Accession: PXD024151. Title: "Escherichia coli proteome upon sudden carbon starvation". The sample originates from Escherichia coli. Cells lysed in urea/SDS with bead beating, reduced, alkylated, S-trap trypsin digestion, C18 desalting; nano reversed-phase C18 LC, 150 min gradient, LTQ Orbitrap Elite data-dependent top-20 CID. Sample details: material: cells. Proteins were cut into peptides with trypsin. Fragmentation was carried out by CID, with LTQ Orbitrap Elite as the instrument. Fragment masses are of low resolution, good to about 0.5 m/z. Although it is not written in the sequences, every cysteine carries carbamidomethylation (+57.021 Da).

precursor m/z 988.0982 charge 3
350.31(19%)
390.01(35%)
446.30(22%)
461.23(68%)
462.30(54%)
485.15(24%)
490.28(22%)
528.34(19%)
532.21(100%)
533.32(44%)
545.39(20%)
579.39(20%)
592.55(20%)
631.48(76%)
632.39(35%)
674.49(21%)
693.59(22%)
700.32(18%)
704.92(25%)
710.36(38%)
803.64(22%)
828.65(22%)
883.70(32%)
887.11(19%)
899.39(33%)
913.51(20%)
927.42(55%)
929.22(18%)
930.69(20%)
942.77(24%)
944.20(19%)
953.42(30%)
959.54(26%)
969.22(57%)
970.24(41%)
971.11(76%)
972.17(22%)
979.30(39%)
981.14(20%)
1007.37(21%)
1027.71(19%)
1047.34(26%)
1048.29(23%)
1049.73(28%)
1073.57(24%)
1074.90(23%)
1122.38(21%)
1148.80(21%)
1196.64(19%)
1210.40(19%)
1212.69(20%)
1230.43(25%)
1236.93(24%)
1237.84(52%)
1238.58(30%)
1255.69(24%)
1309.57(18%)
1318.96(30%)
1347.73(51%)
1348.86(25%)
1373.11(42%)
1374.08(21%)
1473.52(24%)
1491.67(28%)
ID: GVLGYTEDDVVSTDFNGEVCTSVFDAK with a calcium ion in place of two protons (+37.947 Da); the site is not settled
ID confidence: toss-up, 40%
Could also be: something else (toss-up, 60%)
Observed mass: 2961.273 Da
Marked peaks: b18^2 (969.22), y8 (927.42), b25^2 (1373.11), y23^2 (1318.96), y13 (1473.52), y22^2 (1236.93), b5 (490.28), y18^2 (1007.37), y20^2 (1122.38), y5 (579.39), y11 (1212.69), y12-NH3 or y23-H2O^2 (1309.57)